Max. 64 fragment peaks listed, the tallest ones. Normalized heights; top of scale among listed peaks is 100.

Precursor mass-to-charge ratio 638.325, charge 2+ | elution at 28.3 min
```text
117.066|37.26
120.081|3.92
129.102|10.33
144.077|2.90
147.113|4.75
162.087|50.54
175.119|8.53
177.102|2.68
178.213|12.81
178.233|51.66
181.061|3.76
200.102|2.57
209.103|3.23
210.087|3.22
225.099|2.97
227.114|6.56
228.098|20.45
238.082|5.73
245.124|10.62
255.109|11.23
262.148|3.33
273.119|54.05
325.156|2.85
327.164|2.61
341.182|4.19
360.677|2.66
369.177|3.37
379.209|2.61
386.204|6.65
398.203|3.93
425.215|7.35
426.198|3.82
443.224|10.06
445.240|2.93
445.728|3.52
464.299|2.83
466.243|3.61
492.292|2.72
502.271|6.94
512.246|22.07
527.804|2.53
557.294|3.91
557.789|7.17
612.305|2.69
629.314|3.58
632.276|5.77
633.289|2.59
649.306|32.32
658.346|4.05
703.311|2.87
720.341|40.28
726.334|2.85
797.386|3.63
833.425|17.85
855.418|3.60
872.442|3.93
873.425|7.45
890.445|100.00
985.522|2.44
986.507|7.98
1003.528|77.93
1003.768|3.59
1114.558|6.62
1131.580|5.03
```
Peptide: [Carbamidomethyl]-SQLGLAHSYSR (confidence 75%)
Observed mass: 1274.635 Da
Peak annotations:
117.066 a1
175.119 y1
209.103 AH internal
225.099 HS internal
245.124 a2
255.109 b2-H2O
262.148 y2
273.119 b2
325.156 y5(2+)
360.677 y6(2+)
369.177 b3-NH3
379.209 GLAH internal
386.204 b3
425.215 y3
426.198 b4-NH3
443.224 b4
445.728 y8(2+)
502.271 y9(2+)
512.246 y4
557.294 y10-H2O(2+)
557.789 y10-NH3(2+)
629.314 prec-H2O(2+)
632.276 y5-NH3
649.306 y5
703.311 y6-NH3
720.341 y6
833.425 y7
872.442 y8-H2O
873.425 y8-NH3
890.445 y8
985.522 y9-H2O
986.507 y9-NH3
1003.528 y9
1114.558 y10-NH3
1131.580 y10

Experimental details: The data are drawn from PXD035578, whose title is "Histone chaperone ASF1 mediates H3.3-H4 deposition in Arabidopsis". Species sampled: Arabidopsis thaliana. The sample: strain: Col-0; method: IP-MS, 140 min gradient, Orbitrap. Peptides were generated by digestion with trypsin. Fragmented using HCD.